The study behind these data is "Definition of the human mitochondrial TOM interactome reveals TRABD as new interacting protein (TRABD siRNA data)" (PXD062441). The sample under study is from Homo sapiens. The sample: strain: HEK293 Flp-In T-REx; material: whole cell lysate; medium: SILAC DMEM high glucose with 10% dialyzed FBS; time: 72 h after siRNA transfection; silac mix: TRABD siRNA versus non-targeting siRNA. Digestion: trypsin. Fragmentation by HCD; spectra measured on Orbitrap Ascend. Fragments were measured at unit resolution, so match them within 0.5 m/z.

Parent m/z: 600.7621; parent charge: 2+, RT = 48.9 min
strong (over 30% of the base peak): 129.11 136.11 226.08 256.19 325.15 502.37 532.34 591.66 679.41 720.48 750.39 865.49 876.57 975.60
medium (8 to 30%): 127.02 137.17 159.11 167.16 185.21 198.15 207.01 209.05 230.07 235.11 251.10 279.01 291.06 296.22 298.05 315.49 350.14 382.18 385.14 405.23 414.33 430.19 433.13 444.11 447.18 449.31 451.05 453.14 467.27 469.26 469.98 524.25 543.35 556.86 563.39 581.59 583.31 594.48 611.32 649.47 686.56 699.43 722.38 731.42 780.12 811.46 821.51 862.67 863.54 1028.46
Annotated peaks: 185.21 = y1, 256.19 = y2, 385.14 = y3, 532.34 = y4, 679.41 = y5, 750.39 = y6, 865.49 = y7, 1028.46 = y8, 451.05 = b4, 167.16 = y1-H2O, 433.13 = b4-H2O or y7++, 591.66 = p-H2O++, 136.11 = immonium Y
Possible peptides:
1) GDYDAFFEAR[+10.0083], 99%
Chemical formula: C48[13C]6H71N9[15N]4O18; Intensity explained: 33%; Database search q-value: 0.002; Protein match: Adapter SH3BGRL (SH3BGRL, O75368); Species: Homo sapiens; Neutral mass: 1199.510 Da; Order not shown by the fragments: G1-D2